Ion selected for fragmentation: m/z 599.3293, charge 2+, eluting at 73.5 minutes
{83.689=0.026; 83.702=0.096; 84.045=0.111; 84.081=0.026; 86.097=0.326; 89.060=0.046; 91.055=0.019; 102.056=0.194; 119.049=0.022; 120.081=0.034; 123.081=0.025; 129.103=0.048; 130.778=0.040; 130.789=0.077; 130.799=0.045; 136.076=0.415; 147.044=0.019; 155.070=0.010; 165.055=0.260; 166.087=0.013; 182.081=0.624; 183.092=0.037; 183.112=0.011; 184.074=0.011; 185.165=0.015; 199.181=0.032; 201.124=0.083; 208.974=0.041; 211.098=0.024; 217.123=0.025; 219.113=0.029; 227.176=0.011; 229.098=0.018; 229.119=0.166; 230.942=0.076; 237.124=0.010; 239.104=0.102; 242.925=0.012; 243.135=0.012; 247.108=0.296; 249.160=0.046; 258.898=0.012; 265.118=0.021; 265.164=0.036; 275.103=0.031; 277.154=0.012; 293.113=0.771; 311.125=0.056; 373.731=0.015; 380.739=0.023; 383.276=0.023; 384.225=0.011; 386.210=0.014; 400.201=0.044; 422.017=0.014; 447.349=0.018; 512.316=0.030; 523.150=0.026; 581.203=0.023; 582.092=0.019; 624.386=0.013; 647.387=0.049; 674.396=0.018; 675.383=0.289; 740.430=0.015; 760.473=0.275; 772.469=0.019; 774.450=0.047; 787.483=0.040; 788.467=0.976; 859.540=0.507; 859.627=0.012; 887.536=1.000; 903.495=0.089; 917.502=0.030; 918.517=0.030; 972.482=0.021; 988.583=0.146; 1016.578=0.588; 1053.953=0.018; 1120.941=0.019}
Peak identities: 84.05 is imm(E-H2O); 86.10 is imm(L/I); 102.06 is imm(E); 136.08 is imm(Y); 182.08 is y1; 199.18 is a2; 201.12 is internal VE-CO; 227.18 is b2; 229.12 is internal VE; 249.16 is internal YI-CO; 277.15 is internal YI; 293.11 is y2-H2O; 311.13 is y2; 383.28 is b3; 512.32 is b4; 647.39 is a5; 675.38 is b5; 760.47 is a6; 788.47 is b6; 859.54 is a7; 887.54 is b7; 988.58 is a8; 1016.58 is b8
ID: LIREYIVEY
Confidence: 0.99
Also possible: none in contention
Elemental formula: C57H88N12O16; Share of listed intensity explained: 75%; Cleavages seen: 7 of 8; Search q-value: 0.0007; Source protein: Sortilin-related receptor (SORL1, Q92673); Location: 1682-1690; Species: Homo sapiens; Measured neutral mass: 1196.644 Da; Stretches of unproven order: none

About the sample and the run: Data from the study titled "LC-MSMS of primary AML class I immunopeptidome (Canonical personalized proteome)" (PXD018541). Biological source: Homo sapiens. Conditions of this sample: material: leukemic blasts; clinical group: acute myeloid leukemia; extract: MHC class I peptides. No protease step here; the peptides were measured undigested. The instrument used was Q Exactive HF.